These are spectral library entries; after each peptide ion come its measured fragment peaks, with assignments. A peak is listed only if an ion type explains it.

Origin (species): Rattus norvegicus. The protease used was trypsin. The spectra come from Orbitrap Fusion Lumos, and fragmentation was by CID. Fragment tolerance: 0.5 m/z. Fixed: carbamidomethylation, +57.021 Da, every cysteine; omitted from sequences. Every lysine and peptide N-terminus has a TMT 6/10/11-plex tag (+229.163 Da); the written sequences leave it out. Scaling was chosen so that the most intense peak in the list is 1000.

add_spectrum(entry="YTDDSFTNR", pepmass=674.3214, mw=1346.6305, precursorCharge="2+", productMz=[393.2,494.3,609.3,624.3,625.1,665.2,724.3,739.3,811.4,854.3,955.4,958.5,1041.5,1059.5,1173.5], height=[90,46,538,1000,57,290,895,485,81,42,133,91,35,64,157], ion=["b_1+","b_2+","b_3+","y_5+","y_5+ isotope","precursor-H2O++","b_4+","y_6+","b_5+","y_7+","y_8+","b_6+","b_7-H2O+","b_7+","b_8+"])
Reliability: very high, 99%